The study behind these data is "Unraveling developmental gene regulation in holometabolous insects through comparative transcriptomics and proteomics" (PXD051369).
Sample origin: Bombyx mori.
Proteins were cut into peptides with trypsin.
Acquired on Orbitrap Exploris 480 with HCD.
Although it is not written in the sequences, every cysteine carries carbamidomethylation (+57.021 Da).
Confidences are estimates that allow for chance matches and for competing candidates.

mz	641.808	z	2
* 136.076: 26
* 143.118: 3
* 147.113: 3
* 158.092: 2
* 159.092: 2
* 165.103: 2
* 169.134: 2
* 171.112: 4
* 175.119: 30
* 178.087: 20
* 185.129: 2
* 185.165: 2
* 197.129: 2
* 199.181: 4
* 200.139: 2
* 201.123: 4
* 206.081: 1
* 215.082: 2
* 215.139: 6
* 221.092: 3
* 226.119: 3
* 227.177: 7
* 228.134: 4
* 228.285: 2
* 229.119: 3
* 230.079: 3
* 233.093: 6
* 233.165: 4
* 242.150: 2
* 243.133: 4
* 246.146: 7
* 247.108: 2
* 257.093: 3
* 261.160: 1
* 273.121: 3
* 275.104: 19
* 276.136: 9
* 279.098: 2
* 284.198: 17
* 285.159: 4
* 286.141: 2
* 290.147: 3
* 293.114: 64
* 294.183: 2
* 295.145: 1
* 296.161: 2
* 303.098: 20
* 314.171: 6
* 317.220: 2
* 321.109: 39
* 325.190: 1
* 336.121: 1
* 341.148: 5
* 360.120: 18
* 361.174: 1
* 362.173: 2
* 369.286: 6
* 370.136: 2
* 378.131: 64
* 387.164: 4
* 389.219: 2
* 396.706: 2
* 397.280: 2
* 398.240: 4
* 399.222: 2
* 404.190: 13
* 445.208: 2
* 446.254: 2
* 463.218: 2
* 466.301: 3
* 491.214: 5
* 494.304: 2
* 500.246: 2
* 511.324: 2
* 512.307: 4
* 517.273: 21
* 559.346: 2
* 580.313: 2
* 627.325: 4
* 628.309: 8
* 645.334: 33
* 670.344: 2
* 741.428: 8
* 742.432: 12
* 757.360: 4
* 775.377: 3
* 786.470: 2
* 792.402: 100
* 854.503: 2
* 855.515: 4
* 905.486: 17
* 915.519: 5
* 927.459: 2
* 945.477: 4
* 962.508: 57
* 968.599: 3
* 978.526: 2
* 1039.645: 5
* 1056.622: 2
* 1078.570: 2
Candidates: {"(ac)-DYGLFQINDR": "moderate, 75%", "something else": "very weak, 25%"}
Interpreted peaks: 792.402 is y6 | 378.131 is b3 | 293.114 is a2 | 962.508 is y8 | 321.109 is b2 | 645.334 is y5 | 175.119 is y1 | 136.076 is immonium Y | 517.273 is y4 | 303.098 is b2-H2O | 360.120 is b3-H2O | 905.486 is y7 | 404.190 is y3 | 276.136 is int FQ | 628.309 is y5-NH3 | 491.214 is b4 | 627.325 is y5-H2O | 228.134 is int IN | 171.112 is int GL | 945.477 is y8-NH3 | 387.164 is y3-NH3 | 233.165 is int LF-CO | 775.377 is y6-NH3 | 143.118 is int GL-CO | 290.147 is y2 | 221.092 is int YG | 230.079 is int ND | 273.121 is y2-NH3 | 500.246 is y4-NH3 | 158.092 is y1-NH3 | 389.219 is int LFQ | 463.218 is a4 | 242.150 is int QI | 200.139 is int IN-CO | 396.706 is y6^2+ | 261.160 is int LF